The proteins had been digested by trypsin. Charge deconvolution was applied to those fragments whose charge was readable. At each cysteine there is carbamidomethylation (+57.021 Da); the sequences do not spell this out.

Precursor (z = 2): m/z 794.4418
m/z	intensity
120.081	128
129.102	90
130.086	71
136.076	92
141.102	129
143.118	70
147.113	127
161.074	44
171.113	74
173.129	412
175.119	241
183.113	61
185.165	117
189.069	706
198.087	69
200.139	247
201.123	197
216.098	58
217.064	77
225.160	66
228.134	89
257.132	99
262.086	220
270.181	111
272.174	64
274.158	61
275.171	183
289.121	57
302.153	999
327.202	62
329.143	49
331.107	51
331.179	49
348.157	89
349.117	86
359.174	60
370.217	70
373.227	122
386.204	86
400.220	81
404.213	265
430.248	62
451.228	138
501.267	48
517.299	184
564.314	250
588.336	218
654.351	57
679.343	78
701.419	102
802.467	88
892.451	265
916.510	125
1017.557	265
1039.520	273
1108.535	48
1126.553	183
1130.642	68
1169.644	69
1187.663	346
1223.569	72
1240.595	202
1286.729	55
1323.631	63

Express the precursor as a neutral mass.
With 1.00728 as the proton mass, (m/z − 1.00728) × 2 = 1586.869 Da.

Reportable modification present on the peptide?
Modifications to report: none.

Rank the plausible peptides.
#1 MGLVGLTNTLAIEGAK (prob. 0.99)

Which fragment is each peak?
129.102 -> y1-H2O; 130.086 -> y1-NH3; 143.118 -> GL-CO internal; 147.113 -> y1; 161.074 -> a2; 171.113 -> GL internal; 189.069 -> b2; 198.087 -> TN-H2O internal; 200.139 -> y2-H2O; 201.123 -> y2-NH3; 216.098 -> TN internal; 270.181 -> GLV internal; 274.158 -> a3; 275.171 -> y3; 302.153 -> b3; 327.202 -> GLVG internal; 386.204 -> y4-H2O; 400.220 -> NTLA internal; 404.213 -> y4; 517.299 -> y5; 588.336 -> y6; 701.419 -> y7; 802.467 -> y8; 916.510 -> y9; 1017.557 -> y10; 1130.642 -> y11; 1169.644 -> y12-H2O; 1187.663 -> y12; 1286.729 -> y13

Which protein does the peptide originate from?
Peroxisomal multifunctional enzyme type 2 (LOC118265656, A0A9R0CZG3, Spodoptera frugiperda), residues 167 to 182 (other genes whose proteins hold it: 1).

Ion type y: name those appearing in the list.
y1, y3, y4, y5, y6, y7, y8, y9, y10, y11, y12 and y13.

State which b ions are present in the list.
b2 and b3.

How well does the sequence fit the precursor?
theoretical_mz=794.4424; error=-0.7 ppm.